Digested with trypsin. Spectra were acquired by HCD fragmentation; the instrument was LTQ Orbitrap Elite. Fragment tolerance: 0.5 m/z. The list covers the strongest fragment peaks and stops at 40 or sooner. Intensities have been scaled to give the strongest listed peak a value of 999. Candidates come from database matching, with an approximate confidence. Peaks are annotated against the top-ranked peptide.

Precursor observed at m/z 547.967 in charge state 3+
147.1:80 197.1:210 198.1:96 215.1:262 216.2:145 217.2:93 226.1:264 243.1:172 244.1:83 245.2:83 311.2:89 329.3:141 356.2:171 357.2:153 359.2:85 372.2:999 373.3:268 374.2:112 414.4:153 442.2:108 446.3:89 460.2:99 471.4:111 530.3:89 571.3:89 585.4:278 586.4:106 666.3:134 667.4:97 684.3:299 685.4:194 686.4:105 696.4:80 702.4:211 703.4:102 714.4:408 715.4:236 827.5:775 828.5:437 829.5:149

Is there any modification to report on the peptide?
No, none to report.

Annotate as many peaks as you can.
| m/z | ion |
|---|---|
| 147.1 | y1 |
| 372.2 | y3 |
| 471.4 | y4 |
| 585.4 | y5 |
| 714.4 | y6 |
| 827.5 | y7 |
| 414.4 | y7++ |
| 243.1 | b2 |
| 702.4 | b6 |
| 696.4 | y6-H2O |
| 356.2 | b3-H2O |
| 215.1 | a2 |
| 684.3 | b6-H2O or b12++ |
| 373.3 | y3 isotope |
| 703.4 | b6 isotope |
| 715.4 | y6 isotope |
| 828.5 | y7 isotope |

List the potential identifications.
EIMLNTIIENVPQK
Chance of being right: 98%
Other possibilities: nothing close

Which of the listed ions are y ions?
y1, y3, y4, y5, y6 and y7.